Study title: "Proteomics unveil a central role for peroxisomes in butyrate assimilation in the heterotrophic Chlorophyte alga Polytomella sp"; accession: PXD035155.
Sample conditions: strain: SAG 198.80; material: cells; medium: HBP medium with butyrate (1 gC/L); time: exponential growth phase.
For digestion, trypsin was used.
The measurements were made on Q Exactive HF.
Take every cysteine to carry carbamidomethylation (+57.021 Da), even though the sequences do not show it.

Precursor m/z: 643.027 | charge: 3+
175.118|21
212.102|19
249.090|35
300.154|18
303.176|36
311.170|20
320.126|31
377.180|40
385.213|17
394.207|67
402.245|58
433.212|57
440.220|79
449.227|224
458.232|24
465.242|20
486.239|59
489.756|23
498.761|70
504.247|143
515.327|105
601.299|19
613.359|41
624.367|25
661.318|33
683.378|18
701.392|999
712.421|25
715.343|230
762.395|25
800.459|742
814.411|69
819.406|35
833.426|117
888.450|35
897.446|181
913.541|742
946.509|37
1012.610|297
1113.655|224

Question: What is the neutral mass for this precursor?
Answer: (m/z − 1.00728) × 3 = 1926.059 Da.

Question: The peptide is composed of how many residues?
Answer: Residue count: 19.

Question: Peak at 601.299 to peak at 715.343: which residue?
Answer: A residue mass of 114.043, that of asparagine (N), matches the observed gap of 114.044.

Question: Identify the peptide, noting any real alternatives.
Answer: M[+15.9949]TAIAPNVTVLVGELVGAR (confidence 99%)

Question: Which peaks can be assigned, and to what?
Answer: 175.12 [y1], 212.10 [internal PN], 249.09 [b2], 300.15 [internal GEL], 303.18 [y3], 311.17 [internal PNV], 320.13 [b3], 402.25 [y4], 433.21 [b4], 486.24 [b5-H2O], 504.25 [b5], 515.33 [y5], 601.30 [b6], 624.37 [internal PNVTVL], 683.38 [y7-H2O], 701.39 [y7], 712.42 [y14++], 715.34 [b7], 800.46 [y8], 814.41 [b8], 897.45 [b9-H2O], 913.54 [y9], 1012.61 [y10], 1113.66 [y11]

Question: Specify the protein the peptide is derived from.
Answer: Nop domain-containing protein (PPAR00522_LOCUS10683, A0A7S0YG14, Polytomella parva), residues 276 to 294.

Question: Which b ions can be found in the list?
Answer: b2, b3, b4, b5, b6, b7 and b8.

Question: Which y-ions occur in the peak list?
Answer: y1, y3, y4, y5, y7, y8, y9, y10, y11 and y14.